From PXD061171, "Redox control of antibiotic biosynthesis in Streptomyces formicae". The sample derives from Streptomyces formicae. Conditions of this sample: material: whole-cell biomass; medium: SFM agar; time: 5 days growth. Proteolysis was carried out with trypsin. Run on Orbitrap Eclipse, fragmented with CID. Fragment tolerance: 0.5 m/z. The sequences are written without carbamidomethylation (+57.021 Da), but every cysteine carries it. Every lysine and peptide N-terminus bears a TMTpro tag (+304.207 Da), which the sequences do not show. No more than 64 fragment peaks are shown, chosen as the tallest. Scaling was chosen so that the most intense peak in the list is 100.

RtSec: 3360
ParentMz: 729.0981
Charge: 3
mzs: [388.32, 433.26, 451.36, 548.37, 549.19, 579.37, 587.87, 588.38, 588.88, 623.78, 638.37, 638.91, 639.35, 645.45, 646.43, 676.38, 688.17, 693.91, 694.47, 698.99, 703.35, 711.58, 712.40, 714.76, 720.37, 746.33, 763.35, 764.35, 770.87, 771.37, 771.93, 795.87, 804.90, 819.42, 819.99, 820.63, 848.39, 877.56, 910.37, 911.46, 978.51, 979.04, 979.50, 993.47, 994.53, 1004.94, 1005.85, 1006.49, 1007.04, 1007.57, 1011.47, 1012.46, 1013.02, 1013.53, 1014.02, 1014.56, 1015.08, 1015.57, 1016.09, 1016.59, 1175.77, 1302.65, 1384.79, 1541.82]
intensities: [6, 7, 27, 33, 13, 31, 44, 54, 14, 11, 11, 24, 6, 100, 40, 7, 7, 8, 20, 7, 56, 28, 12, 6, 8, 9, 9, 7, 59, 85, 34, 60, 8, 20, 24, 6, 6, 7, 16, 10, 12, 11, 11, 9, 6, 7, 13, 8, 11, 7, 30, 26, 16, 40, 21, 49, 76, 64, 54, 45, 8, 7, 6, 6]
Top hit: QDSQFTPKPPK
Match confidence: 99%
Molecular formula: C81[13C]21H164N18[15N]6O27 | Calculated monoisotopic mass: 2184.2724 Da | Precursor mass error: +0.0 ppm | Share of listed intensity explained: 33% | Bonds covered: 7 of 10 | Protein: DNA polymerase III epsilon subunit (KY5_2824, A0A291Q889) | Location: 199-209 | Precursor neutral mass: 2184.272 Da | Order not fixed by the main ion series: D2-Q4, P7-K8
Interpreted peaks:
645.45 → y3
771.37 → b8 2+
588.38 → y5 2+
646.43 → y3 iso1
548.37 → y2
1011.47 → b6
451.36 → y1
638.91 → y6 2+
819.42 → y9 2+ or b9 2+
910.37 → b5
549.19 → y2 iso1
911.46 → b5 iso1
746.33 → b4-NH3
993.47 → b6-H2O
763.35 → b4
433.26 → b1